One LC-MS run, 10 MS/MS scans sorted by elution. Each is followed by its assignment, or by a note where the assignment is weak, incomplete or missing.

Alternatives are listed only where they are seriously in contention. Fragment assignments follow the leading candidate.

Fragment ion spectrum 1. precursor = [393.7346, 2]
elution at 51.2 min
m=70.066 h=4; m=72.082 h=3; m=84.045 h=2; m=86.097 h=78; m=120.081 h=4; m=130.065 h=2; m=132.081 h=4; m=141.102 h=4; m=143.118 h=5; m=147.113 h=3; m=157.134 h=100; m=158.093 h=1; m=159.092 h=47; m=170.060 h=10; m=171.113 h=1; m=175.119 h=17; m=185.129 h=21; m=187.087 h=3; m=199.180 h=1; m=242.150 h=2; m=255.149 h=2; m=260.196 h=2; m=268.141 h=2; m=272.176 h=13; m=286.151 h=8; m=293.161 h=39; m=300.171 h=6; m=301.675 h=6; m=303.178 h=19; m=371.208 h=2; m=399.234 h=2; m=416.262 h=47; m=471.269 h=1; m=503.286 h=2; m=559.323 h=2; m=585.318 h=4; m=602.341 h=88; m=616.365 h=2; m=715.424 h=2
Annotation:
- 175.12: y1+ +R
- 303.18: y3+ +GA
- 416.26: y4+ +L
- 602.34: y5+ +W
- 301.68: y5++
- 185.13: b2+ +LA
- 371.21: b3+ +W
- 158.09: y1-NH3+
- 286.15: y3-NH3+
- 399.23: y4-NH3+
- 585.32: y5-NH3+
- 293.16: y5-NH3++
- 157.13: a2+
- 143.12: int(LG-CO)
- 171.11: int(LG)
- 242.15: int(LGA)
- 272.18: int(WL-CO)
- 300.17: int(WL)
- 86.10: imm. L/I
- 159.09: imm. W
Peptide call: LAWLGAR (0.55); alternatively other (0.45)
Measured neutral mass: 785.455 Da

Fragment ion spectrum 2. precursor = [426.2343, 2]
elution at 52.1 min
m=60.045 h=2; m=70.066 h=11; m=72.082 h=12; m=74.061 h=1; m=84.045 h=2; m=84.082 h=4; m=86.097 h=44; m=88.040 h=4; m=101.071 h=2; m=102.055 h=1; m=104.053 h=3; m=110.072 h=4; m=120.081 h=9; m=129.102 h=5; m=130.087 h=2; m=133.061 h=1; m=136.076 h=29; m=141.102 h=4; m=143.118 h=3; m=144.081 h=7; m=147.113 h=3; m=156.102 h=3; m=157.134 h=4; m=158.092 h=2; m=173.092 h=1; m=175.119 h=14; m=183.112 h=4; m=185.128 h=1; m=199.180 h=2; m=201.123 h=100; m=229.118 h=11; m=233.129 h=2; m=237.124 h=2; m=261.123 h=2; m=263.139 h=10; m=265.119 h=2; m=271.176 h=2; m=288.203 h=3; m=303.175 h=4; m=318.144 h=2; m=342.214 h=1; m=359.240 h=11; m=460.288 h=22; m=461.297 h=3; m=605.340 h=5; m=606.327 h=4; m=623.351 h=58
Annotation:
- 175.12: y1+ +R
- 288.20: y2+ +L
- 359.24: y3+ +A
- 460.29: y4+ +T
- 623.35: y5+ +Y
- 229.12: b2+ +DI
- 158.09: y1-NH3+
- 271.18: y2-NH3+
- 342.21: y3-NH3+
- 605.34: y5-H2O+
- 606.33: y5-NH3+
- 303.18: y5-H2O++
- 88.04: a1+
- 201.12: a2+
- 157.13: int(AL-CO)
- 173.09: int(TA)
- 185.13: int(AL)
- 237.12: int(YT-CO)
- 265.12: int(YT)
- 74.06: imm. T
- 86.10: imm. L/I
- 136.08: imm. Y
Peptide call: DIYTALR (0.85); alternatively other (0.15)
Theoretical neutral mass: 850.4549 Da
Matched intensity: 76%
Bonds covered: 5 of 6
Measured neutral mass: 850.454 Da
Stretches of unproven order: D1-I2

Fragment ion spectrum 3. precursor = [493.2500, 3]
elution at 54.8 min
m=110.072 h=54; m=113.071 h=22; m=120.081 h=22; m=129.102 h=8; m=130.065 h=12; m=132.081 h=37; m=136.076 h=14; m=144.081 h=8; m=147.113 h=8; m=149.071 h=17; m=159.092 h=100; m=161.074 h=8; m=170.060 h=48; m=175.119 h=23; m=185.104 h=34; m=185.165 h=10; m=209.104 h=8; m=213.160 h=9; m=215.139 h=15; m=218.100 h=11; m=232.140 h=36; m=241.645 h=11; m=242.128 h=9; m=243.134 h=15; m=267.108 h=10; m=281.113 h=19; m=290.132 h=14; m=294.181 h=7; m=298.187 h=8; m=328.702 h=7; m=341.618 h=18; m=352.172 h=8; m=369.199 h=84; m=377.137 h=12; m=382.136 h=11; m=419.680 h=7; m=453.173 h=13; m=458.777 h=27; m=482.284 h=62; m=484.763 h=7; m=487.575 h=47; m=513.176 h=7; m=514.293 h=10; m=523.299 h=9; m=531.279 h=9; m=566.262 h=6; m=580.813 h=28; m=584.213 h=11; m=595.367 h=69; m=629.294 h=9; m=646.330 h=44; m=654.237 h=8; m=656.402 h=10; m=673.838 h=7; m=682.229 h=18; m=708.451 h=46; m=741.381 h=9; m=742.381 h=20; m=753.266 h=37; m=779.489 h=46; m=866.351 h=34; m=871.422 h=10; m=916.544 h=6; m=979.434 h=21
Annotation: none made
Peptide call: none found
Measured neutral mass: 1476.728 Da

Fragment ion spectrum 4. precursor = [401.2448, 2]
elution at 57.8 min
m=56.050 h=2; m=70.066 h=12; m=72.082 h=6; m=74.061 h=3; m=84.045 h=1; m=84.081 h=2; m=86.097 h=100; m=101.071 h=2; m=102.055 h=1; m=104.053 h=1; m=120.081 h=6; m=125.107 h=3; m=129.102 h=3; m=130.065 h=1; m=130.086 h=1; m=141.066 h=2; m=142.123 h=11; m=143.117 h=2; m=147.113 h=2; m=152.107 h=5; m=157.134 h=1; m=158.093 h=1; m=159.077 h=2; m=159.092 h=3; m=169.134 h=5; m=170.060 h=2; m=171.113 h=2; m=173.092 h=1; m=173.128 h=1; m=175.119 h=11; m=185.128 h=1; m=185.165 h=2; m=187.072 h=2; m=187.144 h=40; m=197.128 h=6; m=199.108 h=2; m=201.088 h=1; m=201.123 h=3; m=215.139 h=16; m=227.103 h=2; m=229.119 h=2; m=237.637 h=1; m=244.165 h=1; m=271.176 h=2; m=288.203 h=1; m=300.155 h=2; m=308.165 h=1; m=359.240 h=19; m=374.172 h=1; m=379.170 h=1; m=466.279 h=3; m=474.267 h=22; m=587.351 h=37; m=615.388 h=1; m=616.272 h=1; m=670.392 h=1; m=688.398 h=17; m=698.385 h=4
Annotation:
- 175.12: y1+ +R
- 288.20: y2+ +L
- 359.24: y3+ +A
- 474.27: y4+ +D
- 237.64: y4++
- 587.35: y5+ +L
- 688.40: y6+ +T
- 215.14: b2+ +LT
- 158.09: y1-NH3+
- 271.18: y2-NH3+
- 670.39: y6-H2O+
- 197.13: b2-H2O+
- 187.14: a2+
- 157.13: int(AL-CO)
- 159.08: int(DA-CO)
- 185.13: int(AL)
- 187.07: int(DA)
- 201.12: int(LD-CO)
- 229.12: int(LD)
- 300.16: int(LDA)
- 74.06: imm. T
- 86.10: imm. L/I
Peptide call: LTLDALR (0.95)
Theoretical neutral mass: 800.4756 Da
Matched intensity: 75%
Bonds covered: 6 of 6
Measured neutral mass: 800.475 Da
Stretches of unproven order: none

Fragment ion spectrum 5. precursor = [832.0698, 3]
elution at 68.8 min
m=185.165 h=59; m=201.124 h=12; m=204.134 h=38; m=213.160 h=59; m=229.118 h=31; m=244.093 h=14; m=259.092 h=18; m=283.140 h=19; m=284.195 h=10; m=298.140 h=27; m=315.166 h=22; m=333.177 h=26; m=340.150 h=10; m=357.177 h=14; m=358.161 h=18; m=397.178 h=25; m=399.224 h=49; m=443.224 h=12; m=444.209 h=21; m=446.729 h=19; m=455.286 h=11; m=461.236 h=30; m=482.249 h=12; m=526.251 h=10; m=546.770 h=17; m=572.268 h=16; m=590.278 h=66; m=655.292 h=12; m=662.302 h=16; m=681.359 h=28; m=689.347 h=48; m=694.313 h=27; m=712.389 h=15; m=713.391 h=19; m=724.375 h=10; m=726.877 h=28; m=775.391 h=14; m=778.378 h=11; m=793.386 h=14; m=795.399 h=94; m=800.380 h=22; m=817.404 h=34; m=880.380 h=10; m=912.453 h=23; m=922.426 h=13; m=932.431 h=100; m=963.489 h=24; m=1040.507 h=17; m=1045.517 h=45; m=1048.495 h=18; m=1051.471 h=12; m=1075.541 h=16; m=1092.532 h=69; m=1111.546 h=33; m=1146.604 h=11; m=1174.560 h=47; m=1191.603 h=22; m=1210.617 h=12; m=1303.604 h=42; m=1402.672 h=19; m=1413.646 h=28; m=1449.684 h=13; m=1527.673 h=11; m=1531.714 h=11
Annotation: none made
Peptide call: not identified
Measured neutral mass: 2493.188 Da

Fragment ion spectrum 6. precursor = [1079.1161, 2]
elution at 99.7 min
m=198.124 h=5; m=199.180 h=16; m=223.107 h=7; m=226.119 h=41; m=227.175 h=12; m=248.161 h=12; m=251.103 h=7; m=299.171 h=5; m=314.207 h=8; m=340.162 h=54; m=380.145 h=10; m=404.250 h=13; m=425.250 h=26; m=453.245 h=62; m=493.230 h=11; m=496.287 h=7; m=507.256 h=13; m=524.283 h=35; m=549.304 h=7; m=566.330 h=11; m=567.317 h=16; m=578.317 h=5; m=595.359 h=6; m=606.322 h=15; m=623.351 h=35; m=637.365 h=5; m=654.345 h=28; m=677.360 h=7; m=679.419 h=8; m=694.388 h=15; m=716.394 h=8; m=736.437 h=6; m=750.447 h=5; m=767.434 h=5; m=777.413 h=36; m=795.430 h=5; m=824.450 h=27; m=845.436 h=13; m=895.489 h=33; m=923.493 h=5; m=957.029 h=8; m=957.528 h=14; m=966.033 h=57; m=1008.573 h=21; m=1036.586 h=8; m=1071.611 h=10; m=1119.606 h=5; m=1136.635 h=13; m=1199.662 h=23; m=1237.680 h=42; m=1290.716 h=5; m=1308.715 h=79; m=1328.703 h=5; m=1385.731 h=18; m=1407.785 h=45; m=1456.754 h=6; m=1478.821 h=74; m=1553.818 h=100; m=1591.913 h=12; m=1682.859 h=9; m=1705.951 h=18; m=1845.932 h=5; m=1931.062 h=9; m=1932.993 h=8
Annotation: none made
Peptide call: unknown
Measured neutral mass: 2156.218 Da
A peptide near this m/z would explain some peaks: LLSYEPAGEGALVEAEILER (2+, m/z 1080.06): b2+ 227.18, b3+ 314.21, y9+ 1071.61, y11+ 1199.66, y12+ 1328.70, y13+ 1385.73, y15+ 1553.82, y16+ 1682.86, y17+ 1845.93

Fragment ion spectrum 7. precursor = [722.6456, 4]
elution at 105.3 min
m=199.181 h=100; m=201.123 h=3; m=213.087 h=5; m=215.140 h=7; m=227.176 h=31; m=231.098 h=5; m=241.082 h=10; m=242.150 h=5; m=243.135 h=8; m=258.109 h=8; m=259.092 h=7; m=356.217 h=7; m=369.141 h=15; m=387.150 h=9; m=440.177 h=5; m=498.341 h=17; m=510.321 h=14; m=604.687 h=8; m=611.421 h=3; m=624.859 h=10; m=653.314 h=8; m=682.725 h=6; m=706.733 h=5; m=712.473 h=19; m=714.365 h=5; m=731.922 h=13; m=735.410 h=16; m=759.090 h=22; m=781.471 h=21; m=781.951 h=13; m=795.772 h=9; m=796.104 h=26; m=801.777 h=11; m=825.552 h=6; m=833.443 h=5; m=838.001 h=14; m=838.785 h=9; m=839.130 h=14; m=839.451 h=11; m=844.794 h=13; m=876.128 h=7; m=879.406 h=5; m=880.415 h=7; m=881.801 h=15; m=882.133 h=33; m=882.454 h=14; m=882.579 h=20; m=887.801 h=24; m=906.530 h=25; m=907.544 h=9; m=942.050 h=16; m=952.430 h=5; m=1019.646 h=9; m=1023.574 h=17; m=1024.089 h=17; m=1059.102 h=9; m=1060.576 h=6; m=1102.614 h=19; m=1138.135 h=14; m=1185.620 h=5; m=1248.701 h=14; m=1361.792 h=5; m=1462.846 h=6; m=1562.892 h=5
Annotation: none made
Peptide call: no confident match
Measured neutral mass: 2886.553 Da

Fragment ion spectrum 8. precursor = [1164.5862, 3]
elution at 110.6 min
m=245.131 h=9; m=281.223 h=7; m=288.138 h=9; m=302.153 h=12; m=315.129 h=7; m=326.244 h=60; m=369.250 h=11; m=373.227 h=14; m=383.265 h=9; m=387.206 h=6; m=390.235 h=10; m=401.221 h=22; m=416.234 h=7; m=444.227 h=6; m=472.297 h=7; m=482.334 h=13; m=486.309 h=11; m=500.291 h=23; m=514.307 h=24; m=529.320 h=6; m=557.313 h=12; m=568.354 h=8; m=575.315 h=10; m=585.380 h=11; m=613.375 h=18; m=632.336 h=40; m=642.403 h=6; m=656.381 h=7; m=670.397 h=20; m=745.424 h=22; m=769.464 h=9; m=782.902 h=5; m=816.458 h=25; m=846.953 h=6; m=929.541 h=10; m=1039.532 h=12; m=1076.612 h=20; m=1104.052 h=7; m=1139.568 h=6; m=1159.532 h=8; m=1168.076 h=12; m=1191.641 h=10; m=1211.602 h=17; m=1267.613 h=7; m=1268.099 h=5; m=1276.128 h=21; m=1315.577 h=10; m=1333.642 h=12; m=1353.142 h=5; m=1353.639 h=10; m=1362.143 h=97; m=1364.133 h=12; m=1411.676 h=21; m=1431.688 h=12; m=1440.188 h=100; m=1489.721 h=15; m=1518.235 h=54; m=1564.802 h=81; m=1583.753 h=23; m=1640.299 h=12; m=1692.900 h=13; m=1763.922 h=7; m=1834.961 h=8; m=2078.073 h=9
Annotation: none made
Peptide call: unknown
Measured neutral mass: 3490.737 Da

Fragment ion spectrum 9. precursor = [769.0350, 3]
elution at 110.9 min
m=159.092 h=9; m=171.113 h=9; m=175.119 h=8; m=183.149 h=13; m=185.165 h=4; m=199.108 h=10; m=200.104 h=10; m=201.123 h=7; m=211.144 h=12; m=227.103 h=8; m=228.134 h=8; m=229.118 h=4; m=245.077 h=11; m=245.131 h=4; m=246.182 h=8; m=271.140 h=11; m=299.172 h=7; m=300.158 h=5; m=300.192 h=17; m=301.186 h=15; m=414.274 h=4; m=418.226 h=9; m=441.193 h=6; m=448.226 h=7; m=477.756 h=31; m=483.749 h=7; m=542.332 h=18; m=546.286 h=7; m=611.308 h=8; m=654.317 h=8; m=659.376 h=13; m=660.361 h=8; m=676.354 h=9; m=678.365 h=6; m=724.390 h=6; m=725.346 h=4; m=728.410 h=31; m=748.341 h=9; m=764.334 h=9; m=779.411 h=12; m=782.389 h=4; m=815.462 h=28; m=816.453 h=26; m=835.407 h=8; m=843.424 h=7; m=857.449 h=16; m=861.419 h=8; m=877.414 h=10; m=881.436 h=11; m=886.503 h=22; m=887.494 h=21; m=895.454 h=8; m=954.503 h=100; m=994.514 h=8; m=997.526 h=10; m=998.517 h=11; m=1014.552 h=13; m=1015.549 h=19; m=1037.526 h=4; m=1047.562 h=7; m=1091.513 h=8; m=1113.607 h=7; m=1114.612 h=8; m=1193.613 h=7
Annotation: none made
Peptide call: not identified
Measured neutral mass: 2304.083 Da

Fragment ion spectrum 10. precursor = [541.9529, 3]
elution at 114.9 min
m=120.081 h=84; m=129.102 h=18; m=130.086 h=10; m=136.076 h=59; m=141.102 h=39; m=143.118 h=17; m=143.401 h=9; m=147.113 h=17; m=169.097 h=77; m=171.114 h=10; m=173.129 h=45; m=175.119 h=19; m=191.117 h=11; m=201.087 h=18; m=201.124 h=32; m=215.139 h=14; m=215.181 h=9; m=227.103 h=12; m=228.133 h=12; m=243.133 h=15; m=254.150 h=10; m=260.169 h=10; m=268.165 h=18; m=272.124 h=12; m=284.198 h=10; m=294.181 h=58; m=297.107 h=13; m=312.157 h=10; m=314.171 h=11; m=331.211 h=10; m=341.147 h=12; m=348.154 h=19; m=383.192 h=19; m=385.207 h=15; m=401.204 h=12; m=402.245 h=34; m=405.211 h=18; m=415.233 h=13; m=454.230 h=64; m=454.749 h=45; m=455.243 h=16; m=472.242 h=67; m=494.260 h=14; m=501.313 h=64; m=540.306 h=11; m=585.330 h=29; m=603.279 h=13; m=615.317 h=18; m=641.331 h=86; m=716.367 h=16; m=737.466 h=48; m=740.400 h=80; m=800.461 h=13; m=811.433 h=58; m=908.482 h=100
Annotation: none made
Peptide call: unknown
Measured neutral mass: 1622.837 Da

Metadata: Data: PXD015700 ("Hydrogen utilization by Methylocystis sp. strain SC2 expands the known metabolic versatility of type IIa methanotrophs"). Sample source (organism): Methylocystis hydrogenophila. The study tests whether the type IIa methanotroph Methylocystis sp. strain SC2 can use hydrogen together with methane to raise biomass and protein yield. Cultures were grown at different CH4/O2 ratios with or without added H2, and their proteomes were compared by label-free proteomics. Conditions of this sample: strain: SC2; material: cells. Proteolysis: trypsin. Spectrometer: Q Exactive.